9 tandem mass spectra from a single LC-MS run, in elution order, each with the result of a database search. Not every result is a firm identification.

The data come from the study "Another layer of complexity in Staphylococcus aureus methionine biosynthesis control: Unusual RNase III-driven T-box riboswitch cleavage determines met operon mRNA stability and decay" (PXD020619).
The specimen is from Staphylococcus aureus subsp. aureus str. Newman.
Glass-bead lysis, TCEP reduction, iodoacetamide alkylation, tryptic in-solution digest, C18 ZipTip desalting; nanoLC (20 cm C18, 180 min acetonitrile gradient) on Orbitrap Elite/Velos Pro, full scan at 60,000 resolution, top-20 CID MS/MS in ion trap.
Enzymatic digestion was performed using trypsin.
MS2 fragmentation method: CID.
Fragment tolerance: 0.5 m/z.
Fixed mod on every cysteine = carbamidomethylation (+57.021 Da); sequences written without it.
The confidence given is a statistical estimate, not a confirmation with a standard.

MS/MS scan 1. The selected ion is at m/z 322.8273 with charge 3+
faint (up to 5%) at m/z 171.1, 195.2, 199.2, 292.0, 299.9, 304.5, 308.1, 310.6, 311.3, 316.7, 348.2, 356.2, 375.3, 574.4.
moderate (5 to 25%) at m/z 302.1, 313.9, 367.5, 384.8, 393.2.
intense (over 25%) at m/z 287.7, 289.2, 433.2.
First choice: TPGHPEYR[Label:13C(6)15N(4)] 0.99
Precursor error: +0.6 ppm; Matched intensity: 85%; Protein match: Transketolase (tkt, P66962); Neutral mass: 965.460 Da
Assigned peaks: y4 = 574.4 | y4(2+) = 287.7 | y5(2+) = 356.2 | y6(2+) = 384.8 | y7(2+) = 433.2 | y7(3+) = 289.2 | b4 = 393.2 | a2 = 171.1

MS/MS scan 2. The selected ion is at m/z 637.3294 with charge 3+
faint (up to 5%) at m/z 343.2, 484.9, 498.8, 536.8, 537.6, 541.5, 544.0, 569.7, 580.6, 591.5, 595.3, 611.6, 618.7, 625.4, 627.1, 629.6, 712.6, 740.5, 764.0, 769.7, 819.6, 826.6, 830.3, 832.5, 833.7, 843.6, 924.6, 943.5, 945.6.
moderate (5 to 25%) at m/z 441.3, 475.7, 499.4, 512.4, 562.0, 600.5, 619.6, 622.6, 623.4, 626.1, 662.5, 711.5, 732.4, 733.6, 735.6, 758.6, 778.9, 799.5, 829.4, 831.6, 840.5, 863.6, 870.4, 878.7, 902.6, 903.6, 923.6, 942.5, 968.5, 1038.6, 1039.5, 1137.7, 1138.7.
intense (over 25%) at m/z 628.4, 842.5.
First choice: AIQTSQEAIQEAQASQAK[Label:13C(6)15N(2)] 0.99
Precursor error: +1.6 ppm; Matched intensity: 46%; Protein match: Uncharacterized protein SAV0385 (SAV0385, P60854); Neutral mass: 1908.966 Da
Assigned peaks: y4 = 441.3 | y5 = 512.4 | y7 = 711.5 | y8 = 840.5 | y9 = 968.5 | y9(2+) = 484.9 | y10(2+) = 541.5 | y15(2+) = 799.5 | y16(2+) = 863.6 | b8 = 829.4 | b9 = 942.5 | b11(2+) = 600.5 | b14(2+) = 735.6 | b15(2+) = 778.9 | b16(2+) = 842.5 | b17(2+) = 878.7 | y6-NH3 = 623.4 | y7 13C = 712.6 | b8 13C = 830.3 | b9 13C = 943.5

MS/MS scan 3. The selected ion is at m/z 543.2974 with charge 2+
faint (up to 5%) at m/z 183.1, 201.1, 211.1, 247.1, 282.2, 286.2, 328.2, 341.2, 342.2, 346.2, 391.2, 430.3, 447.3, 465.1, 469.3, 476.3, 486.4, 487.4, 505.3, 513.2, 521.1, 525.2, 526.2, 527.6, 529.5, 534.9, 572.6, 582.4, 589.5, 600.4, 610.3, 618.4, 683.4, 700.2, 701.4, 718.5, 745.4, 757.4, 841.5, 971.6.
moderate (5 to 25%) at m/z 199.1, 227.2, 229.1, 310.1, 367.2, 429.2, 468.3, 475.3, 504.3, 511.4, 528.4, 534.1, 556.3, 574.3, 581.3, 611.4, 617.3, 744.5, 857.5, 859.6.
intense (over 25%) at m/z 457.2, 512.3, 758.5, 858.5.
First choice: EVVFVPETR[Label:13C(6)15N(4)] 0.99
Precursor error: +0.9 ppm; Matched intensity: 58%; Protein match: Phosphoglycerate kinase (pgk, A6QF82); Neutral mass: 1084.580 Da
Assigned peaks: y2 = 286.2 | y4 = 512.3 | y5 = 611.4 | y6 = 758.5 | y7 = 857.5 | y7(2+) = 429.2 | b2 = 229.1 | b3 = 328.2 | b4 = 475.3 | b5 = 574.3 | b3-H2O = 310.1 | b4-H2O = 457.2 | b5-H2O = 556.3 | a2 = 201.1 | parent-H2O(2+) = 534.1 | y4 13C = 513.2

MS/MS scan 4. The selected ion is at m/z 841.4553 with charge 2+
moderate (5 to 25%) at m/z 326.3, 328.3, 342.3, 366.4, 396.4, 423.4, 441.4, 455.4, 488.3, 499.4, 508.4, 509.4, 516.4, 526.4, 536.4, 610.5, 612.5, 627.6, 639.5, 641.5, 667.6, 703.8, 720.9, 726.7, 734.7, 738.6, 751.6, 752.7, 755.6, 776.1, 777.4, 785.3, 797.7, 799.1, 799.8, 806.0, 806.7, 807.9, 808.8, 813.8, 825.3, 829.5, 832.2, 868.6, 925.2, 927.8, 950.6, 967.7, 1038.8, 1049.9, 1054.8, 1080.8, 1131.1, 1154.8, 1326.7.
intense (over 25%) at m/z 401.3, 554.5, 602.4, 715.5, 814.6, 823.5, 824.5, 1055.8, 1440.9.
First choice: IQNGDVQIVINTMTK[Label:13C(6)15N(2)] 0.99
Precursor error: +0.0 ppm; Matched intensity: 42%; Protein match: Carbamoyl phosphate synthase large chain (carB, A6QGA4); Neutral mass: 1680.896 Da
Assigned peaks: y4 = 488.3 | y5 = 602.4 | y6 = 715.5 | y7 = 814.6 | y8 = 927.8 | y9 = 1055.8 | y10 = 1154.8 | y12 = 1326.7 | y13 = 1440.9 | y13(2+) = 720.9 | y14(2+) = 785.3 | b6 = 627.6 | b7 = 755.6 | b8 = 868.6 | b9 = 967.7 | b10 = 1080.8 | y7-NH3 = 797.7 | y9-NH3 = 1038.8 | y14-H2O(2+) = 776.1 | b4-NH3 = 396.4 | b6-NH3 = 610.5 | b7-NH3 = 738.6 | b9-NH3 = 950.6 | a3 = 328.3

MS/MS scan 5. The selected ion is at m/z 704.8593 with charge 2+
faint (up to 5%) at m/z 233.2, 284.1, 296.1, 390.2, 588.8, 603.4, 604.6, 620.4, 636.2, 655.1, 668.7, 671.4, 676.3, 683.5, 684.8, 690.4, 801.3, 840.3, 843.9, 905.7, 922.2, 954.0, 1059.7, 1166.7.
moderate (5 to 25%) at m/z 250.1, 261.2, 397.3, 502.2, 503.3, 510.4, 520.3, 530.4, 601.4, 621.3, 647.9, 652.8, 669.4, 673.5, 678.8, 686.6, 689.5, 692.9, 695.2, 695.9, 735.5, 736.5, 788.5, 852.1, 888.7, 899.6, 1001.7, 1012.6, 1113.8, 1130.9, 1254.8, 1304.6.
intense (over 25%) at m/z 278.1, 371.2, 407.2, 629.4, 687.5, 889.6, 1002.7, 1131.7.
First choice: NYEITDYLLEK[Label:13C(6)15N(2)] 0.99
Precursor error: +1.9 ppm; Matched intensity: 57%; Protein match: Lipid II isoglutaminyl synthase (glutamine-hydrolyzing) subunit GatD (gatD, A0A0H3JN63); Neutral mass: 1407.704 Da
Assigned peaks: y2 = 284.1 | y3 = 397.3 | y4 = 510.4 | y5 = 673.5 | y6 = 788.5 | y7 = 889.6 | y8 = 1002.7 | y9 = 1131.7 | y10(2+) = 647.9 | b2 = 278.1 | b3 = 407.2 | b4 = 520.3 | b5 = 621.3 | b7 = 899.6 | b8 = 1012.6 | b10 = 1254.8 | b2-NH3 = 261.2 | b3-NH3 = 390.2 | b5-H2O = 603.4 | a2 = 250.1 | parent-H2O(2+) = 695.9

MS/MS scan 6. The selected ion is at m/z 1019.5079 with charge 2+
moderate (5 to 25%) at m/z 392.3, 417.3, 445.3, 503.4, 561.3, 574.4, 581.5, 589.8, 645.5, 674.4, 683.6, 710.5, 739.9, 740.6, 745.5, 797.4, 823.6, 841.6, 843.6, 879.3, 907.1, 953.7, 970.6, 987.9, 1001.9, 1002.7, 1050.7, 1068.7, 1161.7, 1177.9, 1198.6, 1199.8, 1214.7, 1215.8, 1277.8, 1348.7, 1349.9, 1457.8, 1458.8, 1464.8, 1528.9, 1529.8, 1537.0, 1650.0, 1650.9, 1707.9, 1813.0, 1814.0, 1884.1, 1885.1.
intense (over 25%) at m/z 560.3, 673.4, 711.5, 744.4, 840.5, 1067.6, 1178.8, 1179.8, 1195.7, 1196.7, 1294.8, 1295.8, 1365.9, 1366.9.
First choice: unknown
Neutral mass: 2037.001 Da

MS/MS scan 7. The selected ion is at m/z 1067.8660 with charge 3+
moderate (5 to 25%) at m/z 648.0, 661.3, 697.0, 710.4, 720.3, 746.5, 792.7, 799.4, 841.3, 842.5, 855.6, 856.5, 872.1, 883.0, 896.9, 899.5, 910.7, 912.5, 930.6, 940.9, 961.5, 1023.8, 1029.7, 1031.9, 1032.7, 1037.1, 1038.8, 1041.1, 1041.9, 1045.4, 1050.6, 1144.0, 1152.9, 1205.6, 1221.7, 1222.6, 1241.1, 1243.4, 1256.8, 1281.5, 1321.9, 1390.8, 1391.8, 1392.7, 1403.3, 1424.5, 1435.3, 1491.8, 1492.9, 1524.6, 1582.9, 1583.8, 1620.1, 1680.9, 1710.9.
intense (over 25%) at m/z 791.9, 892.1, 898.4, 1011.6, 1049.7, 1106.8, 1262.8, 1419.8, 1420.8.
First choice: K[Label:13C(6)15N(2)]LEAAVDDETAAVAVQYPNFYGSIEDLEK[Label:13C(6)15N(2)] 0.90
Precursor error: +0.8 ppm; Matched intensity: 37%; Protein match: Probable glycine dehydrogenase (decarboxylating) subunit 1 (gcvPA, P64217); Neutral mass: 3200.576 Da
Assigned peaks: y8 = 898.4 | y12 = 1419.8 | y13 = 1582.9 | y14 = 1710.9 | b12 = 1222.6 | b13 = 1321.9 | b14 = 1392.7 | b14(2+) = 697.0 | b15 = 1491.8 | b15(2+) = 746.5 | b16 = 1620.1 | b17(2+) = 892.1 | b21(2+) = 1152.9 | b24(2+) = 1281.5 | b17-H2O(2+) = 883.0 | b26(2+) or y26-H2O(2+) = 1403.3 | b28(2+) or y28-H2O(2+) = 1524.6 | y8 13C = 899.5 | y12 13C = 1420.8 | y13 13C = 1583.8

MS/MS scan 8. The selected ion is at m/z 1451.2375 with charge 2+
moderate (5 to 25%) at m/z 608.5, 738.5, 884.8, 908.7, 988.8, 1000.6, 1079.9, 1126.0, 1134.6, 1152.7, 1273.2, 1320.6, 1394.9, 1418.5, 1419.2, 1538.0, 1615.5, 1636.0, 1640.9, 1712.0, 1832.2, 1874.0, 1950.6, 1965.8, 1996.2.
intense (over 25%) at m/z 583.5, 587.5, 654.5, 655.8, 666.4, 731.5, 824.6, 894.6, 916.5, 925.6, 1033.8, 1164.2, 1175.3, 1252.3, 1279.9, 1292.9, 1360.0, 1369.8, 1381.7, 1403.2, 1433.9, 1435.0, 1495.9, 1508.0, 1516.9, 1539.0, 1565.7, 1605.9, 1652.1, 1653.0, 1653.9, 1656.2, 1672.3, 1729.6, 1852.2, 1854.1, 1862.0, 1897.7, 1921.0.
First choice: ANYQVPYTITVNGTSQNILSNLTFN[Deamidated]K 0.20 / ANYQVPYTITVNGTSQNILSN[Deamidated]LTFNK 0.15 / ANYQVPYTITVNGTSQN[Deamidated]ILSNLTFNK 0.10
Neutral mass: 2900.460 Da
Assigned peaks for the leading candidate: y7 = 824.6 | y11 = 1292.9 | y14 = 1538.0 | y15 = 1652.1 | y17 = 1852.2 | b10-NH3 = 1134.6 | y19(2+) or b9-NH3 = 1033.8 | y15 13C = 1653.0

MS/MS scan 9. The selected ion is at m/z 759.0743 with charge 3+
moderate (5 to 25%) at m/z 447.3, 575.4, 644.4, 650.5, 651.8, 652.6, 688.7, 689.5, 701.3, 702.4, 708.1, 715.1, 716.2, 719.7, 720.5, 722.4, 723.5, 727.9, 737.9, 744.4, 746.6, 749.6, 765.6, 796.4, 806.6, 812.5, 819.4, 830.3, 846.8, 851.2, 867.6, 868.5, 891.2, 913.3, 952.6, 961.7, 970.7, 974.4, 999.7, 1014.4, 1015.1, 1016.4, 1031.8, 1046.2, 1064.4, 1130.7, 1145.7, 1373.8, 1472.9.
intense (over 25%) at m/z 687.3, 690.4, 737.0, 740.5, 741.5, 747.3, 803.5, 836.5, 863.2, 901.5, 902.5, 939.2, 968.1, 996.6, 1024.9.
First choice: LLNPLTLAYMGDAVLDQYVR[Label:13C(6)15N(4)] 0.99
Precursor error: +2.3 ppm; Matched intensity: 46%; Protein match: Mini-ribonuclease 3 (mrnC, A0A0H3KEL2); Neutral mass: 2274.201 Da
Assigned peaks: y3 = 447.3 | y4 = 575.4 | y5 = 690.4 | y6 = 803.5 | y10 = 1145.7 | y12(2+) = 720.5 | y14(2+) = 812.5 | y15(2+) = 863.2 | y17(2+) = 968.1 | b7 = 765.6 | b8 = 836.5 | b9 = 999.7 | b10 = 1130.7 | b12(2+) = 651.8 | b13 = 1373.8 | b13(2+) = 687.3 | b14 = 1472.9 | b14(2+) = 737.0 | b16(2+) = 851.2 | b18(2+) = 996.6 | b19(2+) = 1046.2